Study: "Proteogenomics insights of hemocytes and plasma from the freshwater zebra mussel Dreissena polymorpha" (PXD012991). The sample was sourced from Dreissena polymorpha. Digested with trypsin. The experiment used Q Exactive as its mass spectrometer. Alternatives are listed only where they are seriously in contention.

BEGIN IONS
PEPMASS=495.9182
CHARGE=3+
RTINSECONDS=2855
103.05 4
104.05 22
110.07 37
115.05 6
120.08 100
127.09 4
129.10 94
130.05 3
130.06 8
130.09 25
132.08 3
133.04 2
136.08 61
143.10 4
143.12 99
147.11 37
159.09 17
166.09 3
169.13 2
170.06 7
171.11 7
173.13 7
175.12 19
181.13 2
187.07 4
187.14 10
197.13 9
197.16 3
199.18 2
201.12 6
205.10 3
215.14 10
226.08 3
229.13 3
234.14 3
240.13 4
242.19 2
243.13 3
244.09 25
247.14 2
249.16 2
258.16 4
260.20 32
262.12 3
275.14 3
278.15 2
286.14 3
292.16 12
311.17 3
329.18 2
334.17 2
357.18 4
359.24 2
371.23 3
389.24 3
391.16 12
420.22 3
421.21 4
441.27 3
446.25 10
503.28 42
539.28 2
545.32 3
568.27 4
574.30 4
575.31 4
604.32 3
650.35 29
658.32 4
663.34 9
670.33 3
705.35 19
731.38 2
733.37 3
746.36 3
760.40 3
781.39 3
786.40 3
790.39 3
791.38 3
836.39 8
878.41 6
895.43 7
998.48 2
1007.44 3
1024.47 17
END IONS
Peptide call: GIYKENMFGGEIK [confident]
Theoretical neutral mass: 1484.7334 Da
Bond coverage: 11 of 12
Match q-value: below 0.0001
Source protein: Uncharacterized protein (DPMN_018825, A0A9D4NHA9)
Explained peaks: immonium M 104.05, internal GG 115.05, immonium F 120.08, y1-H2O 129.10, y1-NH3 130.09, immonium Y 136.08, a2 143.12, y1 147.11, b2 171.11, internal GE 187.07, internal FG 205.10, internal EI-CO 215.14, internal EN-H2O 226.08, y2-H2O 242.19, internal EI 243.13, internal EN 244.09, y2 260.20, internal FGG 262.12, internal YK 292.16, b3 334.17, internal GGEI 357.18, y3-H2O 371.23, y3 389.24, internal FGGE 391.16, internal YKE 421.21, y4 446.25, y5 503.28, y10-NH3 2+ 568.27, y6 650.35, y11 2+ 658.32, b12 2+ 670.33, b6 705.35, y7 781.39, b7 836.39, y8-NH3 878.41, y8 895.43, y9-NH3 1007.44, y9 1024.47